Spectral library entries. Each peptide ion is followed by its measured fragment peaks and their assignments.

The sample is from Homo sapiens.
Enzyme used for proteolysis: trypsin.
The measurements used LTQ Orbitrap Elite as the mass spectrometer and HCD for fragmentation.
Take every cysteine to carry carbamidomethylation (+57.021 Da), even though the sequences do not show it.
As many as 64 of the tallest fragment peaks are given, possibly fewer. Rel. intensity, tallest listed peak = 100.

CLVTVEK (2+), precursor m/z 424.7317
120.081 9
129.102 18 y1-H2O
130.066 3
130.086 13 y1-NH3
133.043 30 a1
136.075 8
144.011 4
147.113 29 y1
155.118 11
157.134 10
161.038 6
167.093 6
169.134 8
173.128 8 internal VT-CO
175.118 4
178.062 3
183.112 8 internal VT-H2O
185.128 6
195.088 13
195.112 3
197.129 11
201.103 4
201.108 3
201.123 13 internal VT
213.161 2 internal LV
215.139 5
216.097 2
217.082 3
228.117 4
229.098 17
240.134 6
246.093 2
246.127 100 a2
258.144 19 y2-H2O
262.140 4
274.122 21 b2
276.155 24 y2
282.182 12
297.160 2
324.156 9
325.158 25
330.164 4 internal TVE
373.191 4 b3
375.222 16 y3
396.229 7
415.724 5 prec-H2O++
429.232 4 internal VTVE
438.220 3
442.228 3
456.229 6 b4-H2O
457.221 3
458.269 4
459.259 3
459.750 5
474.240 5 b4
476.192 3
476.271 34 y4
532.283 2
557.327 4 y5-H2O
575.339 57 y5
605.329 3
688.425 14 y6
723.415 3
724.418 3
Confidence: 99%

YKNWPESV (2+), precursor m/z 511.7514
120.081 10
127.087 2
129.102 83
130.065 10
136.076 29 immonium Y
141.065 2
147.113 3
159.076 2
159.092 10 immonium W
159.112 9
170.060 3
183.149 11
185.165 5
187.108 4 y2-H2O
199.107 7
200.177 3
205.118 23 y2
210.160 3
211.144 2
227.102 16
228.171 4
271.139 3
273.135 6
292.166 7 b2
301.128 6
314.136 6 internal PES
331.177 7
345.174 3 b5++
383.193 2
406.210 9 b3
409.700 4 b6++
413.200 7 y4-H2O
418.213 2
429.222 2 internal KNW
431.216 13 y4
439.734 3
454.225 3
457.217 6
462.742 4
481.244 3
503.761 10
539.281 3
564.293 5 a4
569.311 2
575.264 4 b4-NH3
592.287 8 b4
610.316 30
617.293 2 y5
632.306 2
650.346 2
655.310 2
679.310 2
697.309 7
725.345 13
734.337 3
752.351 2
790.383 4
796.380 100
818.386 6 b6
835.422 4
859.427 5 y7
878.450 6
895.449 67
905.436 8
Confidence: 99%

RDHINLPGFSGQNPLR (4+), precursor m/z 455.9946
120.080 100 immonium F
129.066 9
129.102 13
130.086 6
136.075 9
145.061 10 internal SG
147.112 16
155.081 23 internal PG
159.092 6
175.119 42 y1
186.087 7 internal GQ
193.131 23 y3++
197.128 14
201.123 9
211.144 6 internal LP
218.151 19
225.123 8
226.082 8
228.134 7 internal IN
233.126 38
274.154 18
288.202 9 y2
302.149 6 internal PGF
305.174 6
318.664 67 b5++
331.234 8
354.166 6
361.710 7
368.230 10 y3-NH3
375.206 50 b6++
385.255 82 y3
409.192 12 b3
417.183 9
423.224 17
423.730 21 b7++
425.698 6
430.301 6
438.193 13
440.258 9
443.235 10 b8-H2O++
443.725 6 b8-NH3++
444.232 6 b8-NH3++ isotope
447.199 17
452.243 69 b8++
463.233 6
482.276 6 y4-NH3
499.299 58 y4
500.296 13
510.265 10
511.778 15
522.276 11 b4
558.356 6
560.282 8 b10-H2O++
590.305 11
610.334 9 y5-NH3
627.357 7 y5
636.320 34 b5
667.349 10 y6-NH3
684.378 12 y6
721.407 34 a6
749.405 66 b6
754.375 7 y7-NH3
771.408 7 y7
903.469 27 b8
Confidence: 99%

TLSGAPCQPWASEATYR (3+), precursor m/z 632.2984
120.080 25
125.070 13
129.102 26
130.065 13
133.043 18 immonium C(cam)
136.075 28 immonium Y
159.092 24 immonium W
173.128 15 internal LS-CO
175.119 37 y1
181.848 11
187.144 100 a2
201.123 27 internal LS
215.138 33 b2
256.143 21
258.090 22 internal PC
295.138 20
344.158 11
347.166 12
386.148 48 internal PCQ
412.218 13 b5-H2O
430.228 14 b5
510.264 20 y4
533.262 38
541.248 16
604.292 20
614.307 13
639.315 17 y5
687.338 51
691.330 50
726.345 65 y6
727.328 14
728.343 12
733.830 13
746.984 11
797.382 75 y7
798.375 30
850.372 14
878.361 28
983.451 29 y8
991.458 14
992.524 13
1080.503 99 y9
Confidence: 99%

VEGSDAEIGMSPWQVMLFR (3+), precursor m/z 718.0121
120.080 24 immonium F
125.070 13
130.065 8
133.043 7
136.455 6
157.096 10
157.133 22
159.092 23 immonium W
175.118 18 y1
185.128 8
201.123 35 a2
229.117 27 b2
256.145 31 internal PW-CO
260.084 9 internal GSD
284.140 33 internal PW
288.473 7
305.161 10 y2-NH3
316.110 10 internal DAE
317.814 6
322.186 14 y2
371.118 12
377.449 7
412.194 28 internal PWQ
430.192 8
435.270 22 y3
442.153 11
460.161 16
473.233 8
530.269 8 y8-NH3++
538.783 25 y8++
539.286 29 y8++ isotope
566.310 67 y4
571.194 8
582.298 13 y9++
589.209 14
602.337 9
665.376 80 y5
684.289 8
688.274 24 b7
776.414 14 y6-NH3
793.438 89 y6
840.368 13 b9-H2O
858.379 22 b9
928.457 16
929.433 15
979.512 41 y7
1059.522 9
1076.570 100 y8
1163.600 25 y9
1200.517 8
1334.620 9 y11-NH3
1351.661 20 y11
Confidence: 99%